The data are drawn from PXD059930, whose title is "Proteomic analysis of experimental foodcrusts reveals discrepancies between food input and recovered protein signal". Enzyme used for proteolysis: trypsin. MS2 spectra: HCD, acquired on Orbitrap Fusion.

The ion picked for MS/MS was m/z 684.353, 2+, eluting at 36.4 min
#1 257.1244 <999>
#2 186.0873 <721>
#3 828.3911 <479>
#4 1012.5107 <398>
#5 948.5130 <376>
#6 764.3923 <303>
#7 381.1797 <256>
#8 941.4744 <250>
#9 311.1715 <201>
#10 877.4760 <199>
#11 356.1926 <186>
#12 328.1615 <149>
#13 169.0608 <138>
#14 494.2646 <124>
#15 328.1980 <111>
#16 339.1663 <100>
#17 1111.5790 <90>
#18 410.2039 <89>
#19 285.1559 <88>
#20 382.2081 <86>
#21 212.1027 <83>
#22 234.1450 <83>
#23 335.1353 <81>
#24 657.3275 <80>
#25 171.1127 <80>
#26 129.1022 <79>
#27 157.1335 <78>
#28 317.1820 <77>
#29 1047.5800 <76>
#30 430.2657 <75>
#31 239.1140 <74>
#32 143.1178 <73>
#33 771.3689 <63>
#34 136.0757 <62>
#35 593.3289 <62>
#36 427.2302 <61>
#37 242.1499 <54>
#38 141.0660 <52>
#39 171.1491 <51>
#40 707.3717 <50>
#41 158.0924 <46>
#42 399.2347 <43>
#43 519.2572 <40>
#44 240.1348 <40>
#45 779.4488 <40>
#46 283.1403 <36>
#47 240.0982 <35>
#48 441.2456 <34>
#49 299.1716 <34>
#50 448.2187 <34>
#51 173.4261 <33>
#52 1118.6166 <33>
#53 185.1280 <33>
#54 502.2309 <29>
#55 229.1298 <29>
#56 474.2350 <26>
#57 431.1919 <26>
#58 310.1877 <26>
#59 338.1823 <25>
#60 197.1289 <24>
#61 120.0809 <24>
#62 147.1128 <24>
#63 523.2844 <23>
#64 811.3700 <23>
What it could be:
#1 ANAVAIGNYLM(ox)SK [75%]
#2 ANAVALGNYLM(ox)SK [25%]
These differ only by I and L, which have the same mass.
Explained peaks, assuming the first:
  257.1244 b3+
  186.0873 b2+
  828.3911 y7+
  1012.5107 y9+
  948.5130 y9-CH4SO+
  764.3923 y7-CH4SO+
  381.1797 y3+
  941.4744 y8+
  877.4760 y8-CH4SO+
  356.1926 b4+
  169.0608 b2-NH3+
  494.2646 y4+
  328.1980 a4+
  339.1663 b4-NH3+
  1111.5790 y10+
  410.2039 b5-NH3+
  285.1559 internal NAV
  234.1450 y2+
  335.1353 internal GNY
  657.3275 y5+
  171.1127 internal AV
  129.1022 y1-H2O+
  157.1335 internal AI-CO
  317.1820 y3-CH4SO+
  1047.5800 y10-CH4SO+
  430.2657 y4-CH4SO+
  239.1140 b3-H2O+
  143.1178 internal AV-CO
  771.3689 y6+
  136.0757 imm. Y
  593.3289 y5-CH4SO+
  427.2302 b5+
  242.1499 internal AVA
  707.3717 y6-CH4SO+
  158.0924 a2+
  399.2347 a5+
  240.0982 b3-NH3+
  448.2187 internal IGNY
  1118.6166 y11-CH4SO+
  185.1280 internal AI
  229.1298 a3+
  338.1823 b4-H2O+
  147.1128 y1+
  523.2844 b6-NH3+
  811.3700 y7-NH3+